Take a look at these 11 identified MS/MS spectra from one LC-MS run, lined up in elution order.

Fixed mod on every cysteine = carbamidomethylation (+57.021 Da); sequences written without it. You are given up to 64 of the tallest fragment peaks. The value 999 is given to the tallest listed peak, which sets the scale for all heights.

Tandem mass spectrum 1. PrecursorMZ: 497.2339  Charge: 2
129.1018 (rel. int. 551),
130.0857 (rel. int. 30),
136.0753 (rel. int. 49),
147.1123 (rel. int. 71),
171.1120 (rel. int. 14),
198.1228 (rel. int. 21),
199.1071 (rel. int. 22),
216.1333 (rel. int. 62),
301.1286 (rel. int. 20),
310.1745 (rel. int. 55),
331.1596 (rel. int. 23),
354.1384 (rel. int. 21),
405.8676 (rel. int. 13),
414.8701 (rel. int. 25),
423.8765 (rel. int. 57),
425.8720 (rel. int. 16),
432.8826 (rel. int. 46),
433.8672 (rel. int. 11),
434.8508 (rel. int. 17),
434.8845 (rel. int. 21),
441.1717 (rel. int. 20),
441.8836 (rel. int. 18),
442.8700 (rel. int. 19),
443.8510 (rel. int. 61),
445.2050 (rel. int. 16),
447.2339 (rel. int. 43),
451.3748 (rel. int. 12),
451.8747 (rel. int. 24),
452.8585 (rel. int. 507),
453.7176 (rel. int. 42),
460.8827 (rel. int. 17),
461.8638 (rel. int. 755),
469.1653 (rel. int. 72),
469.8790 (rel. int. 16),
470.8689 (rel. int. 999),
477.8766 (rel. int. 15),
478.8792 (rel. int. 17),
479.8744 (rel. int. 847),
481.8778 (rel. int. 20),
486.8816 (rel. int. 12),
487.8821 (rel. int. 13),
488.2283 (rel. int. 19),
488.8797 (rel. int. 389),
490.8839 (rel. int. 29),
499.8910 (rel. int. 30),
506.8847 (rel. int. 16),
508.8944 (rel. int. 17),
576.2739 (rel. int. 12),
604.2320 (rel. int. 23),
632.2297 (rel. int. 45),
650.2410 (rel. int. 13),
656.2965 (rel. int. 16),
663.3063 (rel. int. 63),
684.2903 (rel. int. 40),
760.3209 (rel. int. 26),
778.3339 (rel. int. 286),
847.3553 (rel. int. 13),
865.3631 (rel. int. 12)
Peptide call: SKDSEHYK
Assignment confidence: 0.99
Annotation: y1-H2O+ (129.1018), y6+ (778.3339), y1+ (147.1123), y5+ (663.3063), b2+ (216.1333), y2+ (310.1745), imm Y (136.0753), y3+ (447.2339), y7++ (453.7176), b6+ (684.2903), y1-NH3+ (130.0857), y6-H2O+ (760.3209), b3+ (331.1596), b2-NH3+ (199.1071), b2-H2O+ (198.1228), parent-H2O++ (488.2283), y7-NH3++ (445.2050), a6+ (656.2965), b7+ (847.3553), y4+ (576.2739)

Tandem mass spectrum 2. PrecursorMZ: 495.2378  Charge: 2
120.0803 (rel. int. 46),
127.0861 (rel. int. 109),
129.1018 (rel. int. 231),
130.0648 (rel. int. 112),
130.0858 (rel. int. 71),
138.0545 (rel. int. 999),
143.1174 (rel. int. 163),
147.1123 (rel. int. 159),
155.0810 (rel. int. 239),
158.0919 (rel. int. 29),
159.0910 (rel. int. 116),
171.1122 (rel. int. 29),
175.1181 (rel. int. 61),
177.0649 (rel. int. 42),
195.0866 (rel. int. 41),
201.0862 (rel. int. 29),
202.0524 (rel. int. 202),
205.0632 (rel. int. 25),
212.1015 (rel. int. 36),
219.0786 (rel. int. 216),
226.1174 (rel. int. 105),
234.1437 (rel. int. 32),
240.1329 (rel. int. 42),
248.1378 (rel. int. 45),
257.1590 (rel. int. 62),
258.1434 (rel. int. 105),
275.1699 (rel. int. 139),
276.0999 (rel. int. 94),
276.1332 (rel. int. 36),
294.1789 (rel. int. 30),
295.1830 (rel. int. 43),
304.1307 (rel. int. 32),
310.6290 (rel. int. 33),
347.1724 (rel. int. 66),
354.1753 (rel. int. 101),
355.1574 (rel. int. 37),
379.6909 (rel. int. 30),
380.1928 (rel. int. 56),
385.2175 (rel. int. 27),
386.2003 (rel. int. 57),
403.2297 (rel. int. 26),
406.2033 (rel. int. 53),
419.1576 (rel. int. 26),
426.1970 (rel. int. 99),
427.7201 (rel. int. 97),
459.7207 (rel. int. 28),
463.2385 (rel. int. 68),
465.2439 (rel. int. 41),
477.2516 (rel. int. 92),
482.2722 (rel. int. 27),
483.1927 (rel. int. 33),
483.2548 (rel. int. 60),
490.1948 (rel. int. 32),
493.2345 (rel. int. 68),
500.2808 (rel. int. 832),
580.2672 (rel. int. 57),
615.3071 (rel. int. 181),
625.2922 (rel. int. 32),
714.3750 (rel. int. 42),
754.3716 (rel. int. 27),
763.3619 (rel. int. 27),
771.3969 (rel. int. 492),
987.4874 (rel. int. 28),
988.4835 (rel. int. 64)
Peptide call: AM[Oxidation]GVDPQQK
Assignment confidence: 0.99
Annotation: y4+ (500.2808), y7+ (771.3969), b2-CH4SO+ (155.0810), y1-H2O+ (129.1018), b2+ (219.0786), y5+ (615.3071), y1+ (147.1123), y2+ (275.1699), y2-NH3+ (258.1434), int. PQQ (354.1753), b5-CH4SO+ (426.1970), y8-CH4SO++ (427.7201), b3+ (276.0999), y1-NH3+ (130.0858), parent-CH4SO++ (463.2385), y2-H2O+ (257.1590), y4-NH3+ (483.2548), y7++ (386.2003), y6+ (714.3750), b3-CH4SO+ (212.1015), b5+ (490.1948), int. M[Oxidation]GV (304.1307), y8++ (459.7207), y3-H2O+ (385.2175), y7-NH3+ (754.3716), y4-H2O+ (482.2722), int. M[Oxidation]GVD (419.1576), y3+ (403.2297)

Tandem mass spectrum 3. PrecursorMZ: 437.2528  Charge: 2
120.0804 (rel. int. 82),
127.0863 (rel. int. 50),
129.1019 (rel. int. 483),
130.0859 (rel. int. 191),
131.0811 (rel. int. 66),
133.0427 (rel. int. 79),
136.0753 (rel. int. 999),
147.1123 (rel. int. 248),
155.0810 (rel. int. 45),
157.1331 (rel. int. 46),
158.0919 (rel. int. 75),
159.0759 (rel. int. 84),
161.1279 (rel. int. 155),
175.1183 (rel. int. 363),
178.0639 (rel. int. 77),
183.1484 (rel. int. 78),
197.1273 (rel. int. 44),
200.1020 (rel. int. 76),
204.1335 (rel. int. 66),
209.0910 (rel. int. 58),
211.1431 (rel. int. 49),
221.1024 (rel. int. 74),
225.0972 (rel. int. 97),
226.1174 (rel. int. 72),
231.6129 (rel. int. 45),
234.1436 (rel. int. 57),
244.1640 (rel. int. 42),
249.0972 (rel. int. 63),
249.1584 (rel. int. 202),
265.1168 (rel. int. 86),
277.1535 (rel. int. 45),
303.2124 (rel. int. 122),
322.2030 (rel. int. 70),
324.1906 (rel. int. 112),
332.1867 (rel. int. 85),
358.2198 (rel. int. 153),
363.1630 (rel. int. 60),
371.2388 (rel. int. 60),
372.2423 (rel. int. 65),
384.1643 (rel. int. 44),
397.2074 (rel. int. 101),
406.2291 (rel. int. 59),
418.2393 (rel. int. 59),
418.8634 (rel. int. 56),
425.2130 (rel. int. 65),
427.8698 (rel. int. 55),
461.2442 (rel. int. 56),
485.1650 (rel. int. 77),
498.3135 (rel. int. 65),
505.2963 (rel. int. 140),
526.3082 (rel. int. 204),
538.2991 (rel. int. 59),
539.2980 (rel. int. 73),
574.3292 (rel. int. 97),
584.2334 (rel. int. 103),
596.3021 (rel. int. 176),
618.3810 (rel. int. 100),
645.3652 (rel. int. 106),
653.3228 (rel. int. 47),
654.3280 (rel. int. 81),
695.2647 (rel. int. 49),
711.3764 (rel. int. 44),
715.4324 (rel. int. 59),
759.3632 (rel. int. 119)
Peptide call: TGPLVSTAK
Assignment confidence: 0.99
Annotation: y1-H2O+ (129.1019), y1+ (147.1123), y1-NH3+ (130.0859), y7++ (358.2198), y5+ (505.2963), y6+ (618.3810), b2+ (159.0759), a2+ (131.0811), y7+ (715.4324), y4+ (406.2291)

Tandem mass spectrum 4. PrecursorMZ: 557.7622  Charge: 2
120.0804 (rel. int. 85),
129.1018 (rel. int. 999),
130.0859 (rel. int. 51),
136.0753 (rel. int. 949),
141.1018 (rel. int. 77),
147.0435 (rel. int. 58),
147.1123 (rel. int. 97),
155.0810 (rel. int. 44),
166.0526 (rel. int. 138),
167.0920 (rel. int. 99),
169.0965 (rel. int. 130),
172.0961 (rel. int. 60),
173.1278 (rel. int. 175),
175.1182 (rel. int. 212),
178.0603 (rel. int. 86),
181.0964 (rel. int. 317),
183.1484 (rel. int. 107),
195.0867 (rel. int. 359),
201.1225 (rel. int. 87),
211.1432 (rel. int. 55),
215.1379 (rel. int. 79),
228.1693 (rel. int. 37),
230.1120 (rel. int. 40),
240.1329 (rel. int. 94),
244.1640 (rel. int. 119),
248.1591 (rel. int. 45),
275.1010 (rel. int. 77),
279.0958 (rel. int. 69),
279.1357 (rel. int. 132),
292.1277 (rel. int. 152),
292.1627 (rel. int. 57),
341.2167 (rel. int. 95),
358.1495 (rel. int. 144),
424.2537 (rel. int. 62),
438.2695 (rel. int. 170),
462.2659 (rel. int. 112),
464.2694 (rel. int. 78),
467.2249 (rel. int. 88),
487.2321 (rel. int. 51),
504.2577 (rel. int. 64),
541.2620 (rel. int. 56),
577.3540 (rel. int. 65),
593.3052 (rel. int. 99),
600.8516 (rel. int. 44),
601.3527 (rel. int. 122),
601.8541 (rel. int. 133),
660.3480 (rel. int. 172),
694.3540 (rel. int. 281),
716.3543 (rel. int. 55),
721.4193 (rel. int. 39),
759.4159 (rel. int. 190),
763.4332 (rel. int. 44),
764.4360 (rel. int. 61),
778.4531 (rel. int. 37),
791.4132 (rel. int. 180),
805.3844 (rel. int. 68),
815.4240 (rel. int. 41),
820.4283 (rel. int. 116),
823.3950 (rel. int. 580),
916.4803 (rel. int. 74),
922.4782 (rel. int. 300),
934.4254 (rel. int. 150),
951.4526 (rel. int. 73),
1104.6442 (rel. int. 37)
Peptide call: YQETMSSIR
Assignment confidence: 0.99
Annotation: imm Y (136.0753), y7+ (823.3950), y6+ (694.3540), y1+ (175.1182), b2+ (292.1277), y8-NH3+ (934.4254), y4+ (462.2659), y5+ (593.3052), y8-H2O++ (467.2249), b2-NH3+ (275.1010), y8+ (951.4526), y7-H2O+ (805.3844)

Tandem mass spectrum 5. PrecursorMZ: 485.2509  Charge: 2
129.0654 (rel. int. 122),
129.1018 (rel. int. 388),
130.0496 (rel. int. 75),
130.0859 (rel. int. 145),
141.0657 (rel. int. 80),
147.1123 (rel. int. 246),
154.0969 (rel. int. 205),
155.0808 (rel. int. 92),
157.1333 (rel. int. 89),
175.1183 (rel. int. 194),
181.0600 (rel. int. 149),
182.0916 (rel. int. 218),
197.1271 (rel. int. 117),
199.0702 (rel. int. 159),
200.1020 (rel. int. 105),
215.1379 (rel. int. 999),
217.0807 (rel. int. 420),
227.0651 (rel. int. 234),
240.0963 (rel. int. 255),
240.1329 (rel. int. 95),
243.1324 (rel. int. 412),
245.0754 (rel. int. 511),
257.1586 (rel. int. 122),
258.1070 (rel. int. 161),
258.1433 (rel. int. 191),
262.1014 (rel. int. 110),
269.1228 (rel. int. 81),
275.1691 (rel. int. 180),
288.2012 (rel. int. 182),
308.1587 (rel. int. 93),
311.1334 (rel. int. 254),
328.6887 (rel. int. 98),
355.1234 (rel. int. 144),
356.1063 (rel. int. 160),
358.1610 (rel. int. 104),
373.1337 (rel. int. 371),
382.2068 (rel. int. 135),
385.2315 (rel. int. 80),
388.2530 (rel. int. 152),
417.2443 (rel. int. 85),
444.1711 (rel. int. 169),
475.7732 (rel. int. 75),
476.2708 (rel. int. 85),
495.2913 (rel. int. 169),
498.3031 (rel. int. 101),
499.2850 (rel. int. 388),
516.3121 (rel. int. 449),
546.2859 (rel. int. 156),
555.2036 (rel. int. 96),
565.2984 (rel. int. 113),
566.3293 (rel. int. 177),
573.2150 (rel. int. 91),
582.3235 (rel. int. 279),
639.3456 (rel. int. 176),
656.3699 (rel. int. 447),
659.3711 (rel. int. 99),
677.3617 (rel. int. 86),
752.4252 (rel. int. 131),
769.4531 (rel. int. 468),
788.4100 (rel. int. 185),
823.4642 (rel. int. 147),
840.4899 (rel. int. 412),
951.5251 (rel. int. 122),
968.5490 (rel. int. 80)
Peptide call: FYLEEIR
Assignment confidence: 0.90
Annotation: b2+ (311.1334), y1+ (175.1183), y2+ (288.2012), y4+ (546.2859), y5+ (659.3711), y3+ (417.2443)

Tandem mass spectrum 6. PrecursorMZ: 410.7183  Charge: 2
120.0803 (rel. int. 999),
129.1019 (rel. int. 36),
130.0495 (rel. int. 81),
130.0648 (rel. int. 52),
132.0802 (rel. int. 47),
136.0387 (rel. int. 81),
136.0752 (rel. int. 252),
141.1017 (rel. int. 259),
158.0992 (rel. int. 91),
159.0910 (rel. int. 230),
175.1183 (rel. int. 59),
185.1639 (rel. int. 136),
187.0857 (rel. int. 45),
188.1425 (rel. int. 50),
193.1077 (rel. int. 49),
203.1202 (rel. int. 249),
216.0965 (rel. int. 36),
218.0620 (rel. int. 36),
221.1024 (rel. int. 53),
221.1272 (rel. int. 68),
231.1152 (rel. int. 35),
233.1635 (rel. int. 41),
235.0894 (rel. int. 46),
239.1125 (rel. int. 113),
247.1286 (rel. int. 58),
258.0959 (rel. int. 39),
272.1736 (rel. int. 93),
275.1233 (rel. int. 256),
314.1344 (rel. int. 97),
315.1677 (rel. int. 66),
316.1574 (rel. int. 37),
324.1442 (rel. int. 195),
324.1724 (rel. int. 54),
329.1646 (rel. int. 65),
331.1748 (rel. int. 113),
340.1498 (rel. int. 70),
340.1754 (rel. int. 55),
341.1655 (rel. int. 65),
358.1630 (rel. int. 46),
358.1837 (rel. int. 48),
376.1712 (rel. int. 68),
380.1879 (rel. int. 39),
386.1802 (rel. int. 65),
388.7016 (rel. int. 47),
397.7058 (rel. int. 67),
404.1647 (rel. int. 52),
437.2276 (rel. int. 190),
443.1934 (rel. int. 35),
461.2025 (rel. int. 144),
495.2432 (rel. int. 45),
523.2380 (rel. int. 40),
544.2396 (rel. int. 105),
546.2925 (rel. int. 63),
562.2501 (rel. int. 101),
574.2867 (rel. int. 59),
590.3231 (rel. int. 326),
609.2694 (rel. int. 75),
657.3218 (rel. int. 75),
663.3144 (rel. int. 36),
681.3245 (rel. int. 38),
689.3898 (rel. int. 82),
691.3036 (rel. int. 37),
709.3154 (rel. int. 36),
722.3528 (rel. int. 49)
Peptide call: MVTEGRK
Assignment confidence: 0.90
Annotation: y5+ (590.3231), a2+ (203.1202), b4+ (461.2025), y6+ (689.3898), y1-H2O+ (129.1019), b4-H2O+ (443.1934), b2+ (231.1152)

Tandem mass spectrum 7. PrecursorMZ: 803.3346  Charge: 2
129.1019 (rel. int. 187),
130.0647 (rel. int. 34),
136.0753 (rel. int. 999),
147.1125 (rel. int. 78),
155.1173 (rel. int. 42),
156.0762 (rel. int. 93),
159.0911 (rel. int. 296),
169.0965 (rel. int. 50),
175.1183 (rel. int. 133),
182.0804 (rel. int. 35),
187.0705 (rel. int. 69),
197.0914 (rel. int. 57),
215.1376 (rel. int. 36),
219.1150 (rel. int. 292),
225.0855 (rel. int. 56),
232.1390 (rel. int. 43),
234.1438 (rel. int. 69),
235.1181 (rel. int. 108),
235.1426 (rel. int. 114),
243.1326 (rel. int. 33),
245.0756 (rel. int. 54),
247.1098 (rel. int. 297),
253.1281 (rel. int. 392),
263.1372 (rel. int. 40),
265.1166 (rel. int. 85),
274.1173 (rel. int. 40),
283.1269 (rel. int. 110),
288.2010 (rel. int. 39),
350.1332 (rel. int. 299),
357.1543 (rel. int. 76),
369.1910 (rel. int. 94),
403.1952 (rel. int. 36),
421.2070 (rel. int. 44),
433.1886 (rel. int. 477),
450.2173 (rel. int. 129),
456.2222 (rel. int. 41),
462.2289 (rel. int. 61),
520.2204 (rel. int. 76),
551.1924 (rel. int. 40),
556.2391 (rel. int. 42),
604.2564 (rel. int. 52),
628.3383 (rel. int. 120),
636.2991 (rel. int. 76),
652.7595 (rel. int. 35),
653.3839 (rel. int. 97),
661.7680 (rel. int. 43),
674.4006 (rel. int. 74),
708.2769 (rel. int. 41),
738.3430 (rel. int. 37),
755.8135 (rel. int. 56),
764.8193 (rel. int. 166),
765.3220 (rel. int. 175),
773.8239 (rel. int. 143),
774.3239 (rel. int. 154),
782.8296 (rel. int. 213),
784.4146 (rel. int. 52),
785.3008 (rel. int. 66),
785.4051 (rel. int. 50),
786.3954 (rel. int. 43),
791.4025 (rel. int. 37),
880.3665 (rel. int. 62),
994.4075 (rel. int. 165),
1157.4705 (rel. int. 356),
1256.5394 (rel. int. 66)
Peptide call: ADYVYNDEWSESK
Assignment confidence: 0.99
Annotation: imm Y (136.0753), y4-NH3+ (433.1886), y9+ (1157.4705), b3+ (350.1332), imm W (159.0911), y1-H2O+ (129.1019), y8+ (994.4075), y4+ (450.2173), int. YV-CO (235.1426), y1+ (147.1125), y5+ (636.2991), y2+ (234.1438), b2+ (187.0705), y10+ (1256.5394), y7+ (880.3665), int. DE (245.0756), int. YV (263.1372), int. WS (274.1173)

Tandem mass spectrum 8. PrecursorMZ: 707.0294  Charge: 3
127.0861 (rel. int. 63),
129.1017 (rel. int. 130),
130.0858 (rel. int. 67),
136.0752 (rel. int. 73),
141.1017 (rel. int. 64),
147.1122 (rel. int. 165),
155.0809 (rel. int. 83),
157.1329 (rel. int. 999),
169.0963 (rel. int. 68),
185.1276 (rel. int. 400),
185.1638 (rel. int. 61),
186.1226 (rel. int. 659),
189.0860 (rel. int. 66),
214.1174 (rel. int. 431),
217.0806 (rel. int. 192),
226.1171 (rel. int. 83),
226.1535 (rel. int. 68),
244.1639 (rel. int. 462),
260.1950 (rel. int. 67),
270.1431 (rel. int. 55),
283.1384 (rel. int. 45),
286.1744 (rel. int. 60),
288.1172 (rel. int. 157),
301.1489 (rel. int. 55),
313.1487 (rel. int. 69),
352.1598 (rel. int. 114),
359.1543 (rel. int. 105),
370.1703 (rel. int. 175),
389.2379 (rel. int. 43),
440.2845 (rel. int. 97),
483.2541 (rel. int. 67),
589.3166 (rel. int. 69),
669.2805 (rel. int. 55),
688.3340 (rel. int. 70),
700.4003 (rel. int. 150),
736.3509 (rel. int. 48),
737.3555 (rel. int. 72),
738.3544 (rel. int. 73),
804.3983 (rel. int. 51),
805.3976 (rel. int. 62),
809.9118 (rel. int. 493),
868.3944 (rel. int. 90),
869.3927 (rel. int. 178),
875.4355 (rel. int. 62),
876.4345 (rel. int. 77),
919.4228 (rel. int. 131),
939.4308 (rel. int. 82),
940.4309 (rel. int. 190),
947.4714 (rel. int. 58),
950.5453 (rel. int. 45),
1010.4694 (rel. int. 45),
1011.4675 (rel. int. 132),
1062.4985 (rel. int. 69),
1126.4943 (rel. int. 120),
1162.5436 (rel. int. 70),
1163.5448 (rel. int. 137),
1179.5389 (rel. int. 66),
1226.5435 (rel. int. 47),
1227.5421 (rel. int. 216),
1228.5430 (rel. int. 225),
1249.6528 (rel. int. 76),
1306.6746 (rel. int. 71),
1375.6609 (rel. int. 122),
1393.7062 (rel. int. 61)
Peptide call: NVSSLPGASGPSDLHPYPVPK
Assignment confidence: 0.99
Annotation: a2+ (186.1226), y16++ (809.9118), y2+ (244.1639), b2+ (214.1174), b4-H2O+ (370.1703), y1+ (147.1122), y6+ (700.4003), y1-H2O+ (129.1017), y4+ (440.2845), int. PGA (226.1171), y11+ (1249.6528), imm Y (136.0752), y12+ (1306.6746), int. PGAS (313.1487), y2-H2O+ (226.1535), y1-NH3+ (130.0858), b5-H2O+ (483.2541), y13+ (1393.7062), b3+ (301.1489), b3-H2O+ (283.1384), y8+ (950.5453)

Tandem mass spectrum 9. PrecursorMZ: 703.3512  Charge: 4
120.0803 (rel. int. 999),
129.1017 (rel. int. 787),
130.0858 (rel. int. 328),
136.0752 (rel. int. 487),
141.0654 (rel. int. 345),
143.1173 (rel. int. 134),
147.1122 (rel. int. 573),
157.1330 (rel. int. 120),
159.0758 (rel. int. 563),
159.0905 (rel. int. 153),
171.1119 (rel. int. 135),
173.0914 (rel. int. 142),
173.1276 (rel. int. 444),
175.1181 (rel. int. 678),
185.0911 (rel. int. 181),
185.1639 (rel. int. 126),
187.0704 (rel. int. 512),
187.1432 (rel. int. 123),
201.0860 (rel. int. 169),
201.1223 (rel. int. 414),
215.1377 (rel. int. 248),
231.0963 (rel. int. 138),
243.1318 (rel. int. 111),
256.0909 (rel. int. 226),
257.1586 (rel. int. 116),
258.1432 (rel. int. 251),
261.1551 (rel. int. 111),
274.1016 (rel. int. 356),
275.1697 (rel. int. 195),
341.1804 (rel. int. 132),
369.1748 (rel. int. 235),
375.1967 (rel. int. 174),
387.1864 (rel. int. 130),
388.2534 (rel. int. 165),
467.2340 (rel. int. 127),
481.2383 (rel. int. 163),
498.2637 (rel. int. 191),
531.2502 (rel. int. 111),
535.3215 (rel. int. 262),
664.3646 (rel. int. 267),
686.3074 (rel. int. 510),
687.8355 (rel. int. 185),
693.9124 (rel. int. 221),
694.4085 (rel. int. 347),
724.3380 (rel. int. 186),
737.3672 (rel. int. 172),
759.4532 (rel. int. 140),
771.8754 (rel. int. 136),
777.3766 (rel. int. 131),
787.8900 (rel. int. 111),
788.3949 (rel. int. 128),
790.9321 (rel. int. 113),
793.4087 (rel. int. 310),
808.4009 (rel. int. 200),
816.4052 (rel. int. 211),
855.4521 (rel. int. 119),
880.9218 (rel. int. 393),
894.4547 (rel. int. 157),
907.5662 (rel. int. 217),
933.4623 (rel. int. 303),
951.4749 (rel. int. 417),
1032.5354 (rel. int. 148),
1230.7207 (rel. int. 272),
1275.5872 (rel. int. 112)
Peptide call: GESLVAEEAHSHLSLAEVGTEEFLQK
Assignment confidence: 0.99
Annotation: imm F (120.0803), y1-H2O+ (129.1017), y1+ (147.1122), a2+ (159.0758), b2+ (187.0704), int. SL-CO (173.1276), y8+ (951.4749), int. SL (201.1223), b17++ (880.9218), b3+ (274.1016), y1-NH3+ (130.0858), y6+ (793.4087), y8-H2O+ (933.4623), y5+ (664.3646), y4+ (535.3215), y2-NH3+ (258.1432), b4-H2O+ (369.1748), b3-H2O+ (256.0909), b16++ (816.4052), y2+ (275.1697), b14++ (724.3380), int. AE (201.0860), y3+ (388.2534), y7+ (894.4547), y9-H2O+ (1032.5354), int. AE-CO (173.0914), int. TE (231.0963), b15-H2O++ (771.8754), int. VA (171.1119), int. VA-CO (143.1173), b4+ (387.1864), y8-H2O++ (467.2340), y2-H2O+ (257.1586)

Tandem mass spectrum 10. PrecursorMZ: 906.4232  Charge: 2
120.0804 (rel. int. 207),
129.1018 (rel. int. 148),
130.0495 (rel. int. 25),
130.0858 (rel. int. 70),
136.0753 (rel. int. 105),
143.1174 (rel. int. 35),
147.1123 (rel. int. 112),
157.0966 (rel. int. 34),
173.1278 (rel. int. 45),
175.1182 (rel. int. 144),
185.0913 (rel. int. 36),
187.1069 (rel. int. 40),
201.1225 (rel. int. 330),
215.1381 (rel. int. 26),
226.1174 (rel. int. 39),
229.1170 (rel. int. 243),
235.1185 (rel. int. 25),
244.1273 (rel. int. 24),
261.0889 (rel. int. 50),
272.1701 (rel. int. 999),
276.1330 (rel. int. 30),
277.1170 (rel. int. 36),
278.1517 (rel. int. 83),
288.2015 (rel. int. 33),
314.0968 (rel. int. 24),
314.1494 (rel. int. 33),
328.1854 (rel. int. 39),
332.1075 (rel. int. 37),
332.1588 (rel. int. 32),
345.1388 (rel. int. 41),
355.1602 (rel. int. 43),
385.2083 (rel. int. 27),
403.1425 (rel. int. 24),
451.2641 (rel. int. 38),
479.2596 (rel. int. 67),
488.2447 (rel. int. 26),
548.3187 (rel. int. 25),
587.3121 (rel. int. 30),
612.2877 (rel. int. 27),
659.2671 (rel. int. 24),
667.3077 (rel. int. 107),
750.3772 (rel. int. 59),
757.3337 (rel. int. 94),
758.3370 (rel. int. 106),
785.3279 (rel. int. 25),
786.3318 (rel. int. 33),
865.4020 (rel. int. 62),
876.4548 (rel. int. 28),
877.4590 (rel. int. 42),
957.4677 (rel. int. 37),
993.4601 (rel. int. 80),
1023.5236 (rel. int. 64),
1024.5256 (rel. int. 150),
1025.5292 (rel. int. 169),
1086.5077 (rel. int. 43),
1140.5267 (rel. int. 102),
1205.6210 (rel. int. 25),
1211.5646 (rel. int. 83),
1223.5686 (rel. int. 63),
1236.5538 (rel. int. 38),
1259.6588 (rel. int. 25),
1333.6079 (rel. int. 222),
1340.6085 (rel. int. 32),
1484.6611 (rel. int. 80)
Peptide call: DIVGSEAFQDYVTDPR
Assignment confidence: 0.99
Annotation: y2+ (272.1701), a2+ (201.1225), b2+ (229.1170), imm F (120.0804), int. VG-CO (129.1018), y1+ (175.1182), imm Y (136.0753), y9+ (1140.5267), y10+ (1211.5646), y13+ (1484.6611), y8+ (993.4601), y7+ (865.4020), y6+ (750.3772), int. GSEA (345.1388), b3+ (328.1854), int. VGS-H2O (226.1174), int. VG (157.0966), y11+ (1340.6085), y5+ (587.3121), int. FQ (276.1330), b4+ (385.2083), y4+ (488.2447), int. VGS (244.1273)

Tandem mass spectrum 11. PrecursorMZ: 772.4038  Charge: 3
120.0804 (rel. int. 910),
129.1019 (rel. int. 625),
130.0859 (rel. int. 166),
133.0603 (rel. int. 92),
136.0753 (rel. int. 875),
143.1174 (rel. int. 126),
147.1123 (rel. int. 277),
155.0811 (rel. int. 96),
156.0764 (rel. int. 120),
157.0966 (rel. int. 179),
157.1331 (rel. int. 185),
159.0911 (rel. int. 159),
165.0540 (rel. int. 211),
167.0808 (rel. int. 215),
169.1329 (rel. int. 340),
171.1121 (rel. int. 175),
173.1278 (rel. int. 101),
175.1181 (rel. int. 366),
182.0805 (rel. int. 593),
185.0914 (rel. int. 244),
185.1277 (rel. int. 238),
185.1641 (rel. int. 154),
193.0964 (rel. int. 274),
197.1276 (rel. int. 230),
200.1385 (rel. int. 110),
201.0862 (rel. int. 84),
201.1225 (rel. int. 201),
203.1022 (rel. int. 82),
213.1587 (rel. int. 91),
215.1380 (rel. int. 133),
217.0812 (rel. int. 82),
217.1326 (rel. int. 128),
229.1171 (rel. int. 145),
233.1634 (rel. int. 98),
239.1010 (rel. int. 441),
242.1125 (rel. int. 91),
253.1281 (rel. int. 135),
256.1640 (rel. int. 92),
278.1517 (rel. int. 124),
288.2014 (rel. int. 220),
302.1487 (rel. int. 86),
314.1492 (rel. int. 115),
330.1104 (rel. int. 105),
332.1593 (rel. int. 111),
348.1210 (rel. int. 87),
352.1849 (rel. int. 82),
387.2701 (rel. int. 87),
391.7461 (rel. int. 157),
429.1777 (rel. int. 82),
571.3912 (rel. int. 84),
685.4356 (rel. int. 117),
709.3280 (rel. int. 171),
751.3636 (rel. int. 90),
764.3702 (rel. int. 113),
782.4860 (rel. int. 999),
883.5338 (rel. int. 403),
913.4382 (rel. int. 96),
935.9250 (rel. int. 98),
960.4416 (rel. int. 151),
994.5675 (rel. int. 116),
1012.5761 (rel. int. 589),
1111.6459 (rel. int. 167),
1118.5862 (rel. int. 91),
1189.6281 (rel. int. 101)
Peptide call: IAAENSIGM[Oxidation]GPFVETPNALVIR
Assignment confidence: 0.99
Annotation: y7+ (782.4860), imm F (120.0804), y9+ (1012.5761), y8+ (883.5338), y1+ (175.1181), b2+ (185.1277), y2+ (288.2014), a2+ (157.1331), y10+ (1111.6459), y7++ (391.7461), b10+ (960.4416), y6+ (685.4356), y9-H2O+ (994.5675), b3+ (256.1640), y3+ (387.2701), int. GPF (302.1487), y5+ (571.3912)

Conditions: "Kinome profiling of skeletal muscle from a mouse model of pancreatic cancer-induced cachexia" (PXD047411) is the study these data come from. Organism: Mus musculus. Sample details: strain: C57BL/6J; material: quadriceps muscle; extract: multiplexed kinase inhibitor bead enrichment. Digestion of the proteins employed trypsin. Note that the data were acquired on Q Exactive HF with HCD fragmentation.